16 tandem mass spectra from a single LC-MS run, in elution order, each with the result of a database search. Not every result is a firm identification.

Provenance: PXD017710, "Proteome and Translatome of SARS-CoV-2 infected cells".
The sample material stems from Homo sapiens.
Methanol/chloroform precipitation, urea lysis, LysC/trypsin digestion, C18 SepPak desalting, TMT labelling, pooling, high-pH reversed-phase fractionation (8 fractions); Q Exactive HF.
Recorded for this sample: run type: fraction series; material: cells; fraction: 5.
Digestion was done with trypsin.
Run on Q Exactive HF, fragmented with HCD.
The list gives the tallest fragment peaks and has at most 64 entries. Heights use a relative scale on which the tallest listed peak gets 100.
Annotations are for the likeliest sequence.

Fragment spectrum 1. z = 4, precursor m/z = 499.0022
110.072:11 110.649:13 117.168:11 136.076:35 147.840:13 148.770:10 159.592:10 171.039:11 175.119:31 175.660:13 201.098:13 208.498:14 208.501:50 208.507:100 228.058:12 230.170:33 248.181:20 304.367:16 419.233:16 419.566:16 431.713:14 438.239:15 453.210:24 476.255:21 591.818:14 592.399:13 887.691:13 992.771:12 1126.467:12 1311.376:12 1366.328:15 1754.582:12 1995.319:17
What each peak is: -
Putative peptide: no confident match
Precursor neutral mass: 1991.980 Da

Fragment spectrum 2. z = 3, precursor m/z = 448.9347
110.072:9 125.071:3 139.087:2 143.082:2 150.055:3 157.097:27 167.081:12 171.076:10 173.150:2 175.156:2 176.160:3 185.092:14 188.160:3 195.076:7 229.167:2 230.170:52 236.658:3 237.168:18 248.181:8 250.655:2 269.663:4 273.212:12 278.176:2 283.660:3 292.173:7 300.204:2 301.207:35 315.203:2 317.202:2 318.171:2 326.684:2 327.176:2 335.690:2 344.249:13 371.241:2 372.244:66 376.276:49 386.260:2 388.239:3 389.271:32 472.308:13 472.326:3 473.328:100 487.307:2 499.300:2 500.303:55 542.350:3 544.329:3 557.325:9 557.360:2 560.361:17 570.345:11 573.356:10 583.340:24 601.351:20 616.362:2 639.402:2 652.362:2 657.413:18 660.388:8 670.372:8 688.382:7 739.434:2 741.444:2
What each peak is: -
Putative peptide: not identified
Precursor neutral mass: 1343.782 Da

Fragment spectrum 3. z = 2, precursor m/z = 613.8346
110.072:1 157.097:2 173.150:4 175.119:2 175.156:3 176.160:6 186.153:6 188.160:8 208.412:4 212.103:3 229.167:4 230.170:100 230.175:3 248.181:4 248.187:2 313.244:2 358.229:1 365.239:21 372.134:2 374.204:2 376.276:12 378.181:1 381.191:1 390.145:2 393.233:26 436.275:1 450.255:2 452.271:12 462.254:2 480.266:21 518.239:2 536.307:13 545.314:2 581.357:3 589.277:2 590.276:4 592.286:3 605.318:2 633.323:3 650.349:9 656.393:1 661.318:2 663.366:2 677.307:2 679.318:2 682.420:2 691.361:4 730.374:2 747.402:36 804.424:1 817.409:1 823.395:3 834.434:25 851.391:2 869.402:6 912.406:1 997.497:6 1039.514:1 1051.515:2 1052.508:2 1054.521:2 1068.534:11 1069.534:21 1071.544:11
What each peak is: -
Putative peptide: no peptide assigned
Precursor neutral mass: 1225.655 Da

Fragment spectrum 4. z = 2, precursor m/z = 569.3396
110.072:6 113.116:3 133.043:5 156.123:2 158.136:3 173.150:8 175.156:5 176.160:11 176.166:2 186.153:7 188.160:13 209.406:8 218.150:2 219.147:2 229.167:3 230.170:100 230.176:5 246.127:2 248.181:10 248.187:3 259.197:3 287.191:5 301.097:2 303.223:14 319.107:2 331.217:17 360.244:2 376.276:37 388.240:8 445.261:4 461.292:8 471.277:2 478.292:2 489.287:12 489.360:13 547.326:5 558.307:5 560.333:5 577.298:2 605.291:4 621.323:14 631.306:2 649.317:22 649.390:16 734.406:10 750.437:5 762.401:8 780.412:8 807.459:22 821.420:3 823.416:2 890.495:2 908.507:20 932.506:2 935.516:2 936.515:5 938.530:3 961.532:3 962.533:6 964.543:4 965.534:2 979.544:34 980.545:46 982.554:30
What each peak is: -
Putative peptide: no peptide assigned
Precursor neutral mass: 1136.665 Da

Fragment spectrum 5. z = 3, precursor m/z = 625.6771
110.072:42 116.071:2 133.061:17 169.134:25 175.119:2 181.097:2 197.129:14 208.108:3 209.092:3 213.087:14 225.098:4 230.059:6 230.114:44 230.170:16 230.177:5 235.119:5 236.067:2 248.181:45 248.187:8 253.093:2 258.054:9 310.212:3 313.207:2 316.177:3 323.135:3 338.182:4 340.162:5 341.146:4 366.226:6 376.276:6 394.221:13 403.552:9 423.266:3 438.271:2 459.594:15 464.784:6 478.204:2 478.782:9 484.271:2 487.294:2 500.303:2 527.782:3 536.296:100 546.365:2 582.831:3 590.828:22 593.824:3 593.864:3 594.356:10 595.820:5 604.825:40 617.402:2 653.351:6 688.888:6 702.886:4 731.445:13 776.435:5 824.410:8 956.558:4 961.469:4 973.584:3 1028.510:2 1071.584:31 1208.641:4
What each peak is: -
Putative peptide: unassigned
Precursor neutral mass: 1874.009 Da

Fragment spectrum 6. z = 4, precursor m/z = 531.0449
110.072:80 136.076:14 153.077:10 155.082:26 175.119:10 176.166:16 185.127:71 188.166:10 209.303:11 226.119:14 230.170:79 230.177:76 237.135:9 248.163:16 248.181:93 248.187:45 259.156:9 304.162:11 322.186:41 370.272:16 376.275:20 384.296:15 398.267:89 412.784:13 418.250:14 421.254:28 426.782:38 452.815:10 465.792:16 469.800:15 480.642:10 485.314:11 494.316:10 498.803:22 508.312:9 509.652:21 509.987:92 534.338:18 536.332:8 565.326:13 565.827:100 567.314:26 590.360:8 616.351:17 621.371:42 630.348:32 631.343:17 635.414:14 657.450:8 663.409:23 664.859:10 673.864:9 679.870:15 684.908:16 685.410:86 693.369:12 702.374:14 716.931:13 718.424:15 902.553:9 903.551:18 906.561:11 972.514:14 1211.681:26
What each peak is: -
Putative peptide: unidentified
Precursor neutral mass: 2120.150 Da

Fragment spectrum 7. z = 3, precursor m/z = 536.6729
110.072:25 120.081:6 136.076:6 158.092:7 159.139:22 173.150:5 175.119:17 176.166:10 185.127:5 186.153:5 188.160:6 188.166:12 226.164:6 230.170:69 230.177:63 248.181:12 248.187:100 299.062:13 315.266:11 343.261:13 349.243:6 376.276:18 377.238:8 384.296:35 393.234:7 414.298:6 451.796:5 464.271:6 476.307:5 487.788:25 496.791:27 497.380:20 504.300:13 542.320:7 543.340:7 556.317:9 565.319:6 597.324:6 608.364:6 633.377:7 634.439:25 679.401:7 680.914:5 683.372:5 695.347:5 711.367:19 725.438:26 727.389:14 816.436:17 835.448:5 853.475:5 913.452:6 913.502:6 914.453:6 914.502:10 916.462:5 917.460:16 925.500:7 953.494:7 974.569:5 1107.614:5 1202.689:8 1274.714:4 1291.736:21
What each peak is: -
Putative peptide: no peptide assigned
Precursor neutral mass: 1606.997 Da

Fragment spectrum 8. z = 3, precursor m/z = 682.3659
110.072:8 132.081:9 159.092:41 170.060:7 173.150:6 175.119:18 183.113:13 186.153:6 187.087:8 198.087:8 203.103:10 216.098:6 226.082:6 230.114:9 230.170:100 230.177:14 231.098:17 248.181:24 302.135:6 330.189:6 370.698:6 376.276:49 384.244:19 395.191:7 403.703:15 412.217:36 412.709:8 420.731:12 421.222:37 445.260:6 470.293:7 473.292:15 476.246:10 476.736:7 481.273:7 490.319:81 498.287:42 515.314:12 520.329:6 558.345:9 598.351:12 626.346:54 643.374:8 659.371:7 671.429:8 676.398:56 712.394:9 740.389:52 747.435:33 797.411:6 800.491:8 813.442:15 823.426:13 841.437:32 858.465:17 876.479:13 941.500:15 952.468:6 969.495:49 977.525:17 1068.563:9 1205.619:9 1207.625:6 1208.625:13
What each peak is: -
Putative peptide: no reliable match
Precursor neutral mass: 2044.076 Da

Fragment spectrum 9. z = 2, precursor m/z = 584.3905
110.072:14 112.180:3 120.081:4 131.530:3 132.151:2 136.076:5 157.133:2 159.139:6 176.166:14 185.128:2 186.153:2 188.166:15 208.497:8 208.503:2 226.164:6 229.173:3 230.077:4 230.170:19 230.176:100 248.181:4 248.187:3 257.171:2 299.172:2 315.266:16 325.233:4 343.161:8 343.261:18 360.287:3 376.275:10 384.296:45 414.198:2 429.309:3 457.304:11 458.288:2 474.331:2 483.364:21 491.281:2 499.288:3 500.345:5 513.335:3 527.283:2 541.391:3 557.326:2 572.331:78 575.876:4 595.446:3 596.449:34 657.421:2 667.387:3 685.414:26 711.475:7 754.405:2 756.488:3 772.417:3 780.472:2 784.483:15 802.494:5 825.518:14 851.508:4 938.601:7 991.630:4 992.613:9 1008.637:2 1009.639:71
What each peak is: -
Putative peptide: no reliable match
Precursor neutral mass: 1166.766 Da

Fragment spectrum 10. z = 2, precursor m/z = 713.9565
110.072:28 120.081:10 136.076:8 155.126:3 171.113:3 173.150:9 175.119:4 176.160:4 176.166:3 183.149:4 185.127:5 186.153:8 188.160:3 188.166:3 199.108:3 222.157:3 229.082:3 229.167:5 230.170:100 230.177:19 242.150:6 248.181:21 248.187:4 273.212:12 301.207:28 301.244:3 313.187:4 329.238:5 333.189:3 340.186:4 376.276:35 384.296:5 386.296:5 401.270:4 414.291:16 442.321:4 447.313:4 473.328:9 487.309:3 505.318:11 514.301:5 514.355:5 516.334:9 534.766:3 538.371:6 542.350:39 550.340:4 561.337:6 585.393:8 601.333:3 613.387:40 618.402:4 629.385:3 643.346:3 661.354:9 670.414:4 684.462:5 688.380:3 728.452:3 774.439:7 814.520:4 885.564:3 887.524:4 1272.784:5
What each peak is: -
Putative peptide: no peptide assigned
Precursor neutral mass: 1425.898 Da

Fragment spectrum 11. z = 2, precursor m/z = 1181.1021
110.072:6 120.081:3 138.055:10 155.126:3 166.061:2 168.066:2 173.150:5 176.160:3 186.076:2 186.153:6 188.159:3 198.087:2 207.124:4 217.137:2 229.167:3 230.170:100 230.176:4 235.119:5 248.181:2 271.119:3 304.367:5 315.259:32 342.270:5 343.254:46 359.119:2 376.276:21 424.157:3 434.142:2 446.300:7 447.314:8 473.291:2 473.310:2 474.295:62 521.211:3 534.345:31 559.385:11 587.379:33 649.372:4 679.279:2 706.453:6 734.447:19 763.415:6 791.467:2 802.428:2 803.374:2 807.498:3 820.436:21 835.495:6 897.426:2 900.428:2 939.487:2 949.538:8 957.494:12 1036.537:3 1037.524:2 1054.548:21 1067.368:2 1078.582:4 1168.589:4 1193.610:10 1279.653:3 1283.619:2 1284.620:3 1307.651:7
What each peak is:
376.276,y1 +K(tmt)
447.314,y2 +A
534.345,y3 +S
649.372,y4 +D
763.415,y5 +N
820.436,y6 +G
957.494,y7 +H
1054.548,y8 +P
1168.589,y9 +N
1283.619,y10 +D
343.254,b1 +(tmt)-I
474.295,b2 +M
587.379,b3 +L
734.447,b4 +F
835.495,b5 +T
949.538,b6 +N
1078.582,b7 +E
1193.610,b8 +D
1307.651,b9 +N
802.428,y6-H2O
939.487,y7-H2O
1036.537,y8-H2O
1037.524,y8-NH3
315.259,a1
446.300,a2
559.385,a3
706.453,a4
807.498,a5
1279.653,a9
207.124,int(PH-CO)
235.119,int(PH)
359.119,int(NED)
424.157,int(HGND)
521.211,int(PHGND)
110.072,imm H
120.081,imm F
230.170,tag ion
1284.620,y10 iso1
Putative peptide: (tmt)-IMLFTNEDNPHGNDSAK(tmt)
Conf.: very high
Precursor mass error: +2.5 ppm
Backbone bonds with an ion: 16 of 16
Source protein: X-ray repair cross-complementing protein 6 (XRCC6, P12956)
Precursor neutral mass: 2360.190 Da
Order not fixed by the main ion series: none

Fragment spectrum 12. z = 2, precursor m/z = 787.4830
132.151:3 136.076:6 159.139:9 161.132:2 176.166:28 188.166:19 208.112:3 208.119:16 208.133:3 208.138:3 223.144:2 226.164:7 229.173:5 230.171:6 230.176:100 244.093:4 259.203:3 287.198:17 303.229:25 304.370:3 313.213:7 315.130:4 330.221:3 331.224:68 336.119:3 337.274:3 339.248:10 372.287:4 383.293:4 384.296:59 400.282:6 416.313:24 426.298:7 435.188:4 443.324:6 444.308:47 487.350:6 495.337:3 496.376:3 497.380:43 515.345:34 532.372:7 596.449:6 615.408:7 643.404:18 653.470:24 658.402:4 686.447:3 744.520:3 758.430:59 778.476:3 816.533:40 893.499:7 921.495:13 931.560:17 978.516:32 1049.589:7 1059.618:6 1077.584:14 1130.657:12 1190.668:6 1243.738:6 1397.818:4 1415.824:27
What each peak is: -
Putative peptide: not identified
Precursor neutral mass: 1572.951 Da

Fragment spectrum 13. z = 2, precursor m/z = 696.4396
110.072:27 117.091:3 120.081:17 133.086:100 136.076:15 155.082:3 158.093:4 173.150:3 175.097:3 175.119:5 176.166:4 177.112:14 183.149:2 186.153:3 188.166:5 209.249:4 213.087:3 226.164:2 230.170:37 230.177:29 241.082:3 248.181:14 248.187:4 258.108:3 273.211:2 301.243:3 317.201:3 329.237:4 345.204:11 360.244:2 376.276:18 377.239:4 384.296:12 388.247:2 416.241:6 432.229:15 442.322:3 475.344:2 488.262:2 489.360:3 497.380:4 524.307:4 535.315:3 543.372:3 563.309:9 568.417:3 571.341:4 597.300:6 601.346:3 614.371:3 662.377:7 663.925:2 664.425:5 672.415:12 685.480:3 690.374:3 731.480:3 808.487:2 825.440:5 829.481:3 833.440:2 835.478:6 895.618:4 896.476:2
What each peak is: -
Putative peptide: unassigned
Precursor neutral mass: 1390.865 Da

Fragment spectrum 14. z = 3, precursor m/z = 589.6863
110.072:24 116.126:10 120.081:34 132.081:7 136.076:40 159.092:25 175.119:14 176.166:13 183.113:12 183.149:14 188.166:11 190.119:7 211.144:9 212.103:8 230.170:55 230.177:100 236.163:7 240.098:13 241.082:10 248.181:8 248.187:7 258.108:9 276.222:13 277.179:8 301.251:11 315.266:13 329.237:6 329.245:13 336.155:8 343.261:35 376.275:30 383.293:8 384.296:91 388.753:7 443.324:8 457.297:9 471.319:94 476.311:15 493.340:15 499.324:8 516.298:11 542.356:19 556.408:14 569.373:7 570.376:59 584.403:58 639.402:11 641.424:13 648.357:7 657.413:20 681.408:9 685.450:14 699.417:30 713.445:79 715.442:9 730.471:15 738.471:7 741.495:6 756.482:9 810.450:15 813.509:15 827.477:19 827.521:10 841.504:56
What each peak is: -
Putative peptide: not identified
Precursor neutral mass: 1766.037 Da

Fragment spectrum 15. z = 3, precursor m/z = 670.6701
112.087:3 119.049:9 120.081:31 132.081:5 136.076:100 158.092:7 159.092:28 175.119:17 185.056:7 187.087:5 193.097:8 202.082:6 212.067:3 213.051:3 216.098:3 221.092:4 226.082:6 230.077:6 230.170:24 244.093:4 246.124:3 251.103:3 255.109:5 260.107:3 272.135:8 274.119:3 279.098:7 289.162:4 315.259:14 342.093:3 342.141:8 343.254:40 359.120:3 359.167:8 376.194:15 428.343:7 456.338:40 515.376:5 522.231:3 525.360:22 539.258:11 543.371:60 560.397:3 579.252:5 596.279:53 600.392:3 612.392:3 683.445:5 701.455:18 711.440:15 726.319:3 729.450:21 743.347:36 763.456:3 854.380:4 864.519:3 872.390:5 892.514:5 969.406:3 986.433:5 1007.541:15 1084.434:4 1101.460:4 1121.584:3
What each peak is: -
Putative peptide: unidentified
Precursor neutral mass: 2008.988 Da

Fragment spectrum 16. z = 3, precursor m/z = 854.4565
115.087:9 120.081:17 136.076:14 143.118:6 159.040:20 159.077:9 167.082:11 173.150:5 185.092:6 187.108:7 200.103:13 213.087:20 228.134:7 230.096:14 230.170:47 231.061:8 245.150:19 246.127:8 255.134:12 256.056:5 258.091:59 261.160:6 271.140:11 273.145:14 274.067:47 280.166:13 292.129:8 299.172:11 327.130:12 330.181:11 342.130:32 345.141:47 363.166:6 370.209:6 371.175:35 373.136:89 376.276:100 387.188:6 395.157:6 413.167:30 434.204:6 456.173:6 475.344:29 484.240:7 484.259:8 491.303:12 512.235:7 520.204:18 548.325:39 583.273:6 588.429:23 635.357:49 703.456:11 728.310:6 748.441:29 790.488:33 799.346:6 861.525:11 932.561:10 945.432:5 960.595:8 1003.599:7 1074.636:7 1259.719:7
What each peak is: -
Putative peptide: no peptide assigned
Precursor neutral mass: 2560.348 Da